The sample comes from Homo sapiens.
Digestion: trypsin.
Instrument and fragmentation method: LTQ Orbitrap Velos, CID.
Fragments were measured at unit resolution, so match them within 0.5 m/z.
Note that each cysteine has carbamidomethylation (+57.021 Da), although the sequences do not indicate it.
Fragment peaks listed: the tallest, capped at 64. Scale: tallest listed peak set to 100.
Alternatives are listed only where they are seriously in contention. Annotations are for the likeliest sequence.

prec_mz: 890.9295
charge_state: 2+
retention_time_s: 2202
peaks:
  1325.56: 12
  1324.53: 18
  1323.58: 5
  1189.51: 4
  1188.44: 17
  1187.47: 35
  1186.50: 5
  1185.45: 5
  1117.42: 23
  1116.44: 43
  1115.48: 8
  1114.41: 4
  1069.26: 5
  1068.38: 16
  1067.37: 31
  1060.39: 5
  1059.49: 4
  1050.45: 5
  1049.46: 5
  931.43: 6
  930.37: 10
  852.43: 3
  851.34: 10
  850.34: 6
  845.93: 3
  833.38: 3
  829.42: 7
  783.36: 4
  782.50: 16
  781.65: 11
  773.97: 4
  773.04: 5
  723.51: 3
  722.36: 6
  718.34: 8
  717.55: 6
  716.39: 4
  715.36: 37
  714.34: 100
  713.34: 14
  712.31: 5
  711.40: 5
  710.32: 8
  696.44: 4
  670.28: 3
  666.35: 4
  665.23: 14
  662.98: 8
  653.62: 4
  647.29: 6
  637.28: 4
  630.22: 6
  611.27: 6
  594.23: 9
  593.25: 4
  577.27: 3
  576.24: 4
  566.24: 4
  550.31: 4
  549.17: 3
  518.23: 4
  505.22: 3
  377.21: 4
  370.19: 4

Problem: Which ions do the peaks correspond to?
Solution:
* 518.23 = y4
* 566.24 = a5
* 576.24 = b5-18
* 594.23 = b5
* 637.28 = a6
* 647.29 = b6-18
* 662.98 = y12^2+
* 665.23 = b6
* 666.35 = b6 iso1
* 714.34 = y6
* 715.36 = y6 iso1
* 722.36 = b7
* 723.51 = b7 iso1
* 829.42 = y7
* 833.38 = b8-18
* 851.34 = b8
* 852.43 = b8 iso1
* 930.37 = y8
* 931.43 = y8 iso1
* 1049.46 = b10-18
* 1050.45 = b10-17
* 1059.49 = y9
* 1067.37 = b10
* 1068.38 = b10 iso1
* 1116.44 = y10
* 1117.42 = y10 iso1
* 1187.47 = y11
* 1188.44 = y11 iso1
* 1324.53 = y12
* 1325.56 = y12 iso1

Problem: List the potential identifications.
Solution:
1. TVQQHAGETDPVTTMR[Label:13C(6)15N(4)], confident, 99%